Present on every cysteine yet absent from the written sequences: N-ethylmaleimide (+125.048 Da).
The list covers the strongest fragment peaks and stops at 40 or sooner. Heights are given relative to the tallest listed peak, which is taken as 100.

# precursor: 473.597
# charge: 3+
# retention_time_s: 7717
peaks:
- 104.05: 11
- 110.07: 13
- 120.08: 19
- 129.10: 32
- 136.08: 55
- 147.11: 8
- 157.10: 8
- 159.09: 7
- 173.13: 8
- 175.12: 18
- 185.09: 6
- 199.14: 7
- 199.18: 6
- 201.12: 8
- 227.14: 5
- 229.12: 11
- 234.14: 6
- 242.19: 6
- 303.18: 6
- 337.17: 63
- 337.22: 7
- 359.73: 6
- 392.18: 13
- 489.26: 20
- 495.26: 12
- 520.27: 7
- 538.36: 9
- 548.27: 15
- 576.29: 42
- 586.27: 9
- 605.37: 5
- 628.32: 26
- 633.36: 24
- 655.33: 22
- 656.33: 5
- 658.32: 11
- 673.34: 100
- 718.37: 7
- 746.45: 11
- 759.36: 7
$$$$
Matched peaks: y1 at 175.12, y2 at 303.18, y3 at 489.26, y4 at 576.29, y5 at 673.34, y5++ at 337.17, b2 at 242.19, b5 at 633.36, b6 at 746.45, y5-H2O at 655.33, b4-NH3++ at 227.14, a5 at 605.37, internal-PS-CO at 157.10, internal-PS at 185.09, internal-VQ[Deamidated]-CO at 201.12, internal-VQ[Deamidated] at 229.12, internal-VQ[Deamidated]Y at 392.18, internal-KVQ[Deamidated]Y at 520.27, Y immonium at 136.08, W immonium at 159.09
Sequences that fit: {"IKVQ[Deamidated]YLPSWQR": 0.95}
Modified residues: deamidation on Q4; Intensity explained: 66%; Bonds covered: 7 of 10; Protein match: Staphylococcal nuclease domain-containing protein 1 (Tudor-SN, Q9W0S7); Residues: 523-533; Protein's organism: Drosophila melanogaster; Observed mass: 1417.769 Da

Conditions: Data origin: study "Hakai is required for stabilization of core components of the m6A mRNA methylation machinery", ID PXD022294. Source organism: Drosophila melanogaster. Recorded for this sample: strain: S2R+; material: cells; genotype: control knockdown (lacZ dsRNA). Proteins were digested with trypsin. Instrument = Q Exactive Plus; fragmentation = HCD.